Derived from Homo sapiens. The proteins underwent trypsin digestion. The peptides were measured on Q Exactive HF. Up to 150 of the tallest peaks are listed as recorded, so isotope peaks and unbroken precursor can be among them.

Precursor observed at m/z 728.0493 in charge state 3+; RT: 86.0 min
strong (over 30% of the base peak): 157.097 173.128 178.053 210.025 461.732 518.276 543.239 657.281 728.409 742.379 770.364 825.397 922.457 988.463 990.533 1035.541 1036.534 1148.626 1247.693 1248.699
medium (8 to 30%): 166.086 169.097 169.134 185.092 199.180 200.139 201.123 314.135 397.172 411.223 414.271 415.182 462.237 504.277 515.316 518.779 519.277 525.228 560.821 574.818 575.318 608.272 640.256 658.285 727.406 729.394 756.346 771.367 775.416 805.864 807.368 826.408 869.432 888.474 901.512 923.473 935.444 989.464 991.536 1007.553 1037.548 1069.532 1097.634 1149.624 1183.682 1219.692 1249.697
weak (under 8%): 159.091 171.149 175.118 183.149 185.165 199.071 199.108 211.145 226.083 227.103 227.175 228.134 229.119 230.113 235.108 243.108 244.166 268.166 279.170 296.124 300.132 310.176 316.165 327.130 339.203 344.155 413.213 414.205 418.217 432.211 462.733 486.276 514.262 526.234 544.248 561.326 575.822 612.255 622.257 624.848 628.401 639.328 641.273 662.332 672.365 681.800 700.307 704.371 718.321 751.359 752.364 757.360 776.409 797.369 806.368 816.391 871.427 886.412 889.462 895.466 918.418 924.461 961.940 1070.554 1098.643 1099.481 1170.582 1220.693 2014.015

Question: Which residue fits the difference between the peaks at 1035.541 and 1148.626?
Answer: Here the gap is 113.085, a match for leucine or isoleucine (L/I) with its residue mass of 113.084.

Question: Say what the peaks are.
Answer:
166.09: y1 +F
279.17: y2 +I
935.44: y8
418.22: b3 +FNR
775.42: b6 +PFL
922.46: b7 +M[Oxidation]
461.73: b7^2
1035.54: b8 +I
518.28: b8^2
1148.63: b9 +I
574.82: b9^2
1247.69: b10 +V
895.47: b15^2
918.42: y8-NH3
1007.55: a8
1219.69: a10
296.12: int. PTD-H2O
314.14: int. PTD
344.16: int. TQN
415.18: int. PTDT
543.24: int. PTDTQ
657.28: int. PTDTQN
462.24: b7^2 iso1
518.78: b8^2 iso1
519.28: b8^2 iso2
544.25: int. PTDTQ iso1
575.32: b9^2 iso1
575.82: b9^2 iso2
658.29: int. PTDTQN iso1
1149.62: b9 iso1
1220.69: a10 iso1
1248.70: b10 iso1
1249.70: b10 iso2

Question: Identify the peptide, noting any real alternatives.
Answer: {"FNRPFLM[Oxidation]IIVPTDTQNIF": 0.99}

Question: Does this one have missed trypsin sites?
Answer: No.

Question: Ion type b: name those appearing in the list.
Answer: b3, b6, b7, b8, b9, b10 and b15.

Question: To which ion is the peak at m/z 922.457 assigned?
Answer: The peak at m/z 922.457 is the ion b7, which here means the first 7 residues (FNRPFLM), charge 1+.